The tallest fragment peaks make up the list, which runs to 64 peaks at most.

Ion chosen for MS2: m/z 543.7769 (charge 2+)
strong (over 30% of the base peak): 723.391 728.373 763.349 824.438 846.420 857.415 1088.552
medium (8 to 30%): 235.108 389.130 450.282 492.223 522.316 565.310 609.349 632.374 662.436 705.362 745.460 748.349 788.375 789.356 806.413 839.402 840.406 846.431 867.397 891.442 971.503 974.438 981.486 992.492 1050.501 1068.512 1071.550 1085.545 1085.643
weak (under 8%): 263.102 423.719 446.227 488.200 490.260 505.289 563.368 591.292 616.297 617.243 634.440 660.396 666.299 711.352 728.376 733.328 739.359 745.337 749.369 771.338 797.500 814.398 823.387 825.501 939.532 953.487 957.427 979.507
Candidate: DFTNSPLHR 0.90
Formula: C47H71N15O15
Share of listed intensity explained: 17%
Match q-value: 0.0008
Neutral mass: 1085.539 Da
Order taken from the database: P6-R9
Assignments:
522.316,y4
609.349,y5
723.391,y6
824.438,y7
971.503,y8
263.102,b2
505.289,y4-NH3
235.108,a2
Probably mixed in: NLEYDKFR/2 at m/z 542.78, with y3 450.282, y4 565.310, y5 728.373, y6 857.415

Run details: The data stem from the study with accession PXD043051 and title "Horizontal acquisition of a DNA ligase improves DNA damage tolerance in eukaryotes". Sample: Adineta vaga. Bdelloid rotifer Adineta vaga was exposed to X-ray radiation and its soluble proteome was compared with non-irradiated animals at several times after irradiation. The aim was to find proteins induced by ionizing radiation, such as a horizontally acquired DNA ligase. Conditions of this sample: material: whole animal soluble protein extract. Digestion enzyme: trypsin. Mass spectrometer used: timsTOF Pro.